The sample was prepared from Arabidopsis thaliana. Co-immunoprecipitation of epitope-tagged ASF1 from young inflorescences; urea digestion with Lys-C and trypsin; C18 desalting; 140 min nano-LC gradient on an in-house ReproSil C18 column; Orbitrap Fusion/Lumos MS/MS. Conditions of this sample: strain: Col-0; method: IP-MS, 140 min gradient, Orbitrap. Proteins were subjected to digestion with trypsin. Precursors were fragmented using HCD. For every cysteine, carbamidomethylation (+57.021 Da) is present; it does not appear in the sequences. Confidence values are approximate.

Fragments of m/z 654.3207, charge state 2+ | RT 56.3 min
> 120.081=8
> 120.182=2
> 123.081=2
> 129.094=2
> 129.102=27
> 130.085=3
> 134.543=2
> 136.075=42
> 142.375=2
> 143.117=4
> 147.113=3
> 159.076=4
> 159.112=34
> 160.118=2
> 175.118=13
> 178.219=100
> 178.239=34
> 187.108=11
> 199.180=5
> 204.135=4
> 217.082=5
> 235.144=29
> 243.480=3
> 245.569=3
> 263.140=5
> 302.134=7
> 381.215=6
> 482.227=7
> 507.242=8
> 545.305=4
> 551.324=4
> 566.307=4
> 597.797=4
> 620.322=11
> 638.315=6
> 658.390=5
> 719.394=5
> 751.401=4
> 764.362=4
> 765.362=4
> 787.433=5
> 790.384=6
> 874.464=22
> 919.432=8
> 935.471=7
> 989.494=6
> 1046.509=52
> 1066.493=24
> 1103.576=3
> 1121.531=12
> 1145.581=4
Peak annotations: y1-18 129.102 | y1-17 130.085 | y1 147.113 | a2 159.112 | a2 isotope 160.118 | b2 187.108 | b3 302.134 | y5 507.242 | y6 620.322 | y7 719.394 | y9 935.471 | y10-17 989.494 | b11 1046.509 | y11 1121.531
Suggested sequence: SVDASEVLSSADK
Confidence: near certain, 99%
Molecular formula: C53H90N14O24
Mass error: +1.2 ppm
Intensity explained: 32%
Bonds covered: 8 of 12
Stretches of unproven order: S1-V2, S5-E6, S9-A11
Apparently also in the isolation window: YVGDSELQLER/2 at m/z 654.82, with y1 175.118 | b2 263.140 | y4 545.305 | y5 658.390 | y6 787.433 | y7 874.464 | y10 1145.581